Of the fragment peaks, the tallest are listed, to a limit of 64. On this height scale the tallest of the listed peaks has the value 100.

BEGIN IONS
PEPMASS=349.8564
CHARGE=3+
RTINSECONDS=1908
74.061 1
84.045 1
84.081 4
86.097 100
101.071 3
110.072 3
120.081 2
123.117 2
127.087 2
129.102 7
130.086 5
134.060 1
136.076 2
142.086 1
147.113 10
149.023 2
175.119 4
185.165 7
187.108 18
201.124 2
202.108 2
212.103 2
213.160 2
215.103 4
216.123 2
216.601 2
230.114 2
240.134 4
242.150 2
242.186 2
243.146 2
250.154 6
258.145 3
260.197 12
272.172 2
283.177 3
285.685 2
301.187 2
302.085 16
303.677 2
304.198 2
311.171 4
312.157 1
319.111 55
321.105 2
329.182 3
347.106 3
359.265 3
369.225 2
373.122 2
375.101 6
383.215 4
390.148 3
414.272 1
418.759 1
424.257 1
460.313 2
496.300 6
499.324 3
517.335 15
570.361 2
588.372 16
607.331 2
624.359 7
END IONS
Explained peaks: none made
Suggested sequence: no confident match

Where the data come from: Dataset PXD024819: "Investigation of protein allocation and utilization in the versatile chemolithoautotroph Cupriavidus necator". Sampled organism(s): Cupriavidus necator H16. Recorded for this sample: strain: H16 (DSM 428); genome: GCA_000009285.2; material: whole cells; setting: chemostat steady state; medium: minimal medium, ammonium limitation (fructose carbon source); dilution rate: 0.25 per hour. For digestion, trypsin was used. MS/MS on Q Exactive HF, fragmentation by HCD.